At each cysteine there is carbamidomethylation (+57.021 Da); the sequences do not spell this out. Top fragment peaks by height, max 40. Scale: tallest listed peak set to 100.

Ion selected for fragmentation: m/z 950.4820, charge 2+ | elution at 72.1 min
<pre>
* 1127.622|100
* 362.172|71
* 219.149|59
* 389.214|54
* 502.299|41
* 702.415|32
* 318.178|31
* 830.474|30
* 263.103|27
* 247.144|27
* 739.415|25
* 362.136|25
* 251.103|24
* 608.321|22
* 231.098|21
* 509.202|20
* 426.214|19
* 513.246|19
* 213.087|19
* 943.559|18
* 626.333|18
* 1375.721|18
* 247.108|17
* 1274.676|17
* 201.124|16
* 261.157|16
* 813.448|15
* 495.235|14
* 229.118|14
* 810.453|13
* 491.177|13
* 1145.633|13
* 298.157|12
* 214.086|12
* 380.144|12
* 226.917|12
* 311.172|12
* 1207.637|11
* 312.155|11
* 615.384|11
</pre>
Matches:
* VFDYTEW(+15.99)IQSIIAGNK 90%
Modified residues: oxidation on W7
Molecular formula: C88H130N20O27
Monoisotopic mass: 1898.9414 Da
Mass error: +4.2 ppm
Matched intensity: 70%
Order not shown by the fragments: V1-F2, N15-K16
Peak annotations:
261.16 → y2
318.18 → y3
389.21 → y4
502.30 → y5
615.38 → y6
702.42 → y7
830.47 → y8
943.56 → y9
1145.63 → y10
1274.68 → y11
1375.72 → y12
247.14 → b2
362.17 → b3
813.45 → y8-NH3
1127.62 → y10-H2O
219.15 → a2
201.12 → internal SI
213.09 → internal TE-H2O
231.10 → internal TE
263.10 → internal FD
362.14 → internal DYT-H2O
380.14 → internal DYT

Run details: The protein sample was treated with trypsin for digestion. Spectra were recorded on Orbitrap Exploris 480 using HCD fragmentation.